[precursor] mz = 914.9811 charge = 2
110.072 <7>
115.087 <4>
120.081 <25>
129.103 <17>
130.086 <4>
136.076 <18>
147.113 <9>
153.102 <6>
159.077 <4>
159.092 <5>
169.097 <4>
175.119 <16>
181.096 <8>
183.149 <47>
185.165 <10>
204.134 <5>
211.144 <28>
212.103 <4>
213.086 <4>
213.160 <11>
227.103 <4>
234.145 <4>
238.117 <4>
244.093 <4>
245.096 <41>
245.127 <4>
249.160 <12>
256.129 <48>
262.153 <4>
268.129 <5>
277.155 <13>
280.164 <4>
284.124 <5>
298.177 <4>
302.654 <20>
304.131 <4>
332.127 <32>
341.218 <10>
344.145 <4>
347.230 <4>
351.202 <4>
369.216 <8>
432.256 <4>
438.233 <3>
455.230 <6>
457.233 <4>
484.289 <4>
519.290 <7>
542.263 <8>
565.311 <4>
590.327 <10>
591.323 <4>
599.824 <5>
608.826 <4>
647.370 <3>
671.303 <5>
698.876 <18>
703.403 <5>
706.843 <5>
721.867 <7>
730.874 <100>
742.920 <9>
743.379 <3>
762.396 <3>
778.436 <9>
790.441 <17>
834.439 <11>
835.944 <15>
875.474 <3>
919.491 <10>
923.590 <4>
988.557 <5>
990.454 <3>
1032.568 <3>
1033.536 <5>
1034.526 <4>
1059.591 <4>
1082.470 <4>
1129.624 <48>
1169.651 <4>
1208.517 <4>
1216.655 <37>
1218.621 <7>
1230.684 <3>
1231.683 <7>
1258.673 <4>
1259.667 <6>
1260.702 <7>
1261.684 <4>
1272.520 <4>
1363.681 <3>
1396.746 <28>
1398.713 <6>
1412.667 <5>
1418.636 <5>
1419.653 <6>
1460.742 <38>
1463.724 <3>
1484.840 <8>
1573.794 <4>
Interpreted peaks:
730.874  y14++
1129.624  y11+
256.129  b3+
1460.742  y14+
1216.655  y12+
332.127  int. PM[+15.9949]S
1396.746  y14-CH4SO+
698.876  y14-CH4SO++
790.441  y8+
175.119  y1+
835.944  y16++
341.218  a4+
919.491  y9+
590.327  y6+
369.216  b4+
542.263  int. PLPM[+15.9949]S
721.867  y14-H2O++
519.290  y5+
455.230  int. PLPM[+15.9949]
671.303  int. PM[+15.9949]SPLE
599.824  y12-H2O++
703.403  y7+
351.202  b4-H2O+
238.117  b3-H2O+
298.177  int. SPL
608.826  y12++
432.256  y4+
280.164  int. SPL-H2O
159.077  b2+
565.311  y11++
1363.681  y13+
1032.568  y10+
Putative peptide: SAPLPM[+15.9949]SPLESLASSAVR
How sure: high
Not ruled out: SAPIPM[+15.9949]SPLESLASSAVR, very low
Formula: C78H133N21O27S
Precursor mass error: +4.2 ppm
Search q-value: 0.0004
Residues the ladder does not order: S1-A2, S15-V17

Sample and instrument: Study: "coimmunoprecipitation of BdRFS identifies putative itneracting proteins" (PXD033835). The specimen is from Brachypodium distachyon. Experimental condition: material: leaf; health: healthy; extract: co-immunoprecipitation eluate, in-gel trypsin digest. The digesting enzyme was trypsin. The instrument was Q Exactive HF, and the fragmentation method was HCD.